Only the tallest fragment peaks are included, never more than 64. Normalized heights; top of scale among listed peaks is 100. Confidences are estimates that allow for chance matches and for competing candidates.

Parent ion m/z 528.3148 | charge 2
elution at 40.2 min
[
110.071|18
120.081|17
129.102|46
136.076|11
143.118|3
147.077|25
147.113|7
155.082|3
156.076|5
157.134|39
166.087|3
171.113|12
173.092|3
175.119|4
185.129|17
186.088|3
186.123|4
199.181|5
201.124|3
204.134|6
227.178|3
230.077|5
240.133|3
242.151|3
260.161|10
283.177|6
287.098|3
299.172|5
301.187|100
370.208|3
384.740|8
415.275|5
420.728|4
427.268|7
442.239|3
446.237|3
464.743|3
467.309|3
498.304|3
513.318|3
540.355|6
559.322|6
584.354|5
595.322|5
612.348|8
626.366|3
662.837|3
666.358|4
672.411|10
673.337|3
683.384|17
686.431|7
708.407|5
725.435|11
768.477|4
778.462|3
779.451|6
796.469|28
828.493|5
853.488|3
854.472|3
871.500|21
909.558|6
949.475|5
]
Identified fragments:
- 147.08: y(2)
- 157.13: a(2)
- 185.13: b(2)
- 242.15: b(3)
- 260.16: y(3)
- 299.17: internal-LGQ
- 370.21: b(4)
- 427.27: internal-LGQK
- 442.24: internal-GQKQ
- 498.30: b(5)
- 626.37: b(6)
- 666.36: b(7)-NH3
- 683.38: b(7)
- 768.48: a(8)
- 778.46: b(8)-H2O
- 796.47: b(8)
- 854.47: y(9)-NH3
- 871.50: y(9)
- 909.56: b(9)
Peptide: ALGQKQGILGA - 99%
Chemical formula: C46H82N14O14
Precursor mass error: +1.5 ppm
Intensity explained: 34%
From protein: Cell cycle and apoptosis regulator protein 2 (CCAR2, Q8N163)
Measured neutral mass: 1054.615 Da

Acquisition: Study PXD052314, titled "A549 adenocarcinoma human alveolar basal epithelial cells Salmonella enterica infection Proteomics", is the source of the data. Species in the dataset: Escherichia coli and Homo sapiens. The samples were not digested with a protease. Run on Orbitrap Exploris 480, fragmented with HCD.